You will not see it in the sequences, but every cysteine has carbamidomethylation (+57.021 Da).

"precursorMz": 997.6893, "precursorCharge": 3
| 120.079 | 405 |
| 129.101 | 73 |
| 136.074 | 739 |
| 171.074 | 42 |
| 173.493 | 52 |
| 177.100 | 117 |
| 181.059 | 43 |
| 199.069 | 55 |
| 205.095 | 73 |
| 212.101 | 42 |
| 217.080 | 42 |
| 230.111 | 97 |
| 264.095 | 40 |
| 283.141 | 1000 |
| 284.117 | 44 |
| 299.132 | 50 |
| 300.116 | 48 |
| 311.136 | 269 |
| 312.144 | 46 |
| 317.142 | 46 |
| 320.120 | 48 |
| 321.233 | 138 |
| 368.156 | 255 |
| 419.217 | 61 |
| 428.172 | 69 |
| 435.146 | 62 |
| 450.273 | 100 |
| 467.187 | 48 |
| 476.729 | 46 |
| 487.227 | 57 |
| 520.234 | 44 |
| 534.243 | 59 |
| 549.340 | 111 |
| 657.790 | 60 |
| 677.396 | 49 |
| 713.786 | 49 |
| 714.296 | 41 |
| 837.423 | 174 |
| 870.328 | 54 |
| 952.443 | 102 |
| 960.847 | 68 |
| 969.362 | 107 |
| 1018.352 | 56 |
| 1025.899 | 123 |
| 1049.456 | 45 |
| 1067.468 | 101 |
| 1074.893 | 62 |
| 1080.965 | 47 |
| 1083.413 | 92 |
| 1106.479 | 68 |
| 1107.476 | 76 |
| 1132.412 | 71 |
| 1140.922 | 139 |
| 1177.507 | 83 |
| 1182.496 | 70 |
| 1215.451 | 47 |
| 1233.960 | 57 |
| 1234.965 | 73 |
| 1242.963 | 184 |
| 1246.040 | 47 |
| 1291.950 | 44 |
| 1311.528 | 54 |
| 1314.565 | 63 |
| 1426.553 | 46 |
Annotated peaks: 321.23 = y2; 450.27 = y3; 549.34 = y4; 677.40 = y5; 837.42 = y6; 419.22 = y6(2+); 952.44 = y7; 476.73 = y7(2+); 1067.47 = y8; 534.24 = y8(2+); 1182.50 = y9; 1311.53 = y10; 1426.55 = y11; 713.79 = y11(2+); 311.14 = b2; 368.16 = b3; 1049.46 = y8-H2O; 870.33 = y14-H3PO4(2+); 1018.35 = y16-H3PO4(2+); 1074.89 = y17-H3PO4(2+); 1132.41 = y18-H3PO4(2+); 1291.95 = y21-H3PO4(2+); 283.14 = a2; 177.10 = int. FG-CO; 205.10 = int. FG; 320.12 = int. GFD; 435.15 = int. GFDD; 467.19 = int. FGFD; 120.08 = F immonium; 136.07 = Y immonium; 312.14 = b2 13C; 714.30 = y11(2+) 13C
Matches:
- YFGFDDLS[Phospho]ES[Phospho]EDDEDDDCQVER[Label:13C(6)15N(4)]K[Label:13C(6)15N(2)] (0.99)
Mods: phosphorylation on S8, phosphorylation on S10, a heavy SILAC label on R22 and a heavy SILAC label on K23 | Chemical formula: C104[13C]12H167N23[15N]6O57P2S | Theoretical neutral mass: 2990.0481 Da | Share of listed intensity explained: 68% | Organism: Homo sapiens | Measured neutral mass: 2990.046 Da | Stretches of unproven order: Y1-F2, F4-D12, R22-K23

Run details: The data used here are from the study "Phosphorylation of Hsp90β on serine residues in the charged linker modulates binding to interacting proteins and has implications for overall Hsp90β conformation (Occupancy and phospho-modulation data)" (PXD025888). Sample species: Homo sapiens. Data were collected on Orbitrap Fusion.